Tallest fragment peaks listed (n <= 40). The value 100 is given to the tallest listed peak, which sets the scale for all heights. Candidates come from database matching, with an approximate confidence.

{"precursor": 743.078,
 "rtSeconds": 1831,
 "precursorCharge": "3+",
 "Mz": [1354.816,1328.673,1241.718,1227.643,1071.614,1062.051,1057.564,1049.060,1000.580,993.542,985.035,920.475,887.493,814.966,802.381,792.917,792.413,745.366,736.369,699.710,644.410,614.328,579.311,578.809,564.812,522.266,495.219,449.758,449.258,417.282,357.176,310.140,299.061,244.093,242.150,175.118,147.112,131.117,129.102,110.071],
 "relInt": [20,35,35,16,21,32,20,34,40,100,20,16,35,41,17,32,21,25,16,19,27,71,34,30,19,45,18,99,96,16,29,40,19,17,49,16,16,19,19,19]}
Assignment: IQDLEHHLGLALNEVQAAKK
P(correct): 99%
Alternatives: none found
Mods: none
Molecular formula: C98H163N29O30
Monoisotopic mass: 2226.2121 Da
Bonds covered: 14 of 19
Protein: Rab GTPase-activating protein 1 (RABGAP1, Q9Y3P9)
Position in protein: 1028-1047
Protein's organism: Homo sapiens
Observed mass: 2226.212 Da
Stretches of unproven order: L4-E5, N13-E14, V15-Q16, A17-K19
Fragment assignments: 110.071 -> imm H, 129.102 -> y1-H2O, 147.112 -> y1, 242.150 -> b2, 244.093 -> internal QD, 357.176 -> b3, 417.282 -> y4, 495.219 -> internal DLEH, 522.266 -> b9++, 578.809 -> b10++, 579.311 -> b10++ isotope, 614.328 -> b11++, 644.410 -> y6, 736.369 -> b6, 792.413 -> b14++, 792.917 -> b14++ isotope, 814.966 -> y15++, 887.493 -> y8, 985.035 -> y18-NH3++, 993.542 -> y18++, 1000.580 -> y9, 1049.060 -> y19-NH3++, 1057.564 -> y19++, 1071.614 -> y10, 1227.643 -> b11, 1241.718 -> y12, 1354.816 -> y13

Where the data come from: The sample originates from Homo sapiens. Sample details: run type: fraction series; material: purified dynactin complex from brain; treatment: BS3 crosslinking; dose: 1.5 mM BS3; time: 2 hours crosslinking at 4 °C; extract: peptide size exclusion crosslink enrichment; fraction: SEC fraction 10. The digestion used trypsin. Acquisition was done on Orbitrap Fusion Lumos.